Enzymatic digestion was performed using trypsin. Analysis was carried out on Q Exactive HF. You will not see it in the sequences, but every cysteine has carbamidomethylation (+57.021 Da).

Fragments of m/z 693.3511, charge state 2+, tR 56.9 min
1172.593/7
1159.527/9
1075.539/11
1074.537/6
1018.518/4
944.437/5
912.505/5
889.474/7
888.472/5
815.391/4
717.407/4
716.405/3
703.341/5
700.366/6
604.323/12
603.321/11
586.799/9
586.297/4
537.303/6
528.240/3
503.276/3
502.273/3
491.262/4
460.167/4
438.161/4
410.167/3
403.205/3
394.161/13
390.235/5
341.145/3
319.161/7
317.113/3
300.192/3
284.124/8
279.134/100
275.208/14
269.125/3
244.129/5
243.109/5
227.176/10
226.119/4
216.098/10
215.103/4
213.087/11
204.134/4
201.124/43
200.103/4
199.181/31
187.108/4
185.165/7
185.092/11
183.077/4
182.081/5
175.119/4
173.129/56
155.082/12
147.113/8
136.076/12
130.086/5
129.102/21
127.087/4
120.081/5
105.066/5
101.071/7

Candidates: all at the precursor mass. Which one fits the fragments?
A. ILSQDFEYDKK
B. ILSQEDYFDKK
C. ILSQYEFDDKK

ILSQEDYFDKK, labeled B.

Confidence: 0.99
Ion assignments:
147.113,y1
275.208,y2
390.235,y3
537.303,y4
700.366,y5
815.391,y6
944.437,y7
1159.527,y9
227.176,b2
129.102,y1-H2O
130.086,y1-NH3
528.240,y8-NH3^2
199.181,a2
460.167,SQED internal
101.071,imm Q
120.081,imm F
136.076,imm Y
Probably mixed in: LVPGEGNITVNNR [z=2] - y1 175.119, y3 403.205, y4 502.273, y5 603.321, y6 716.405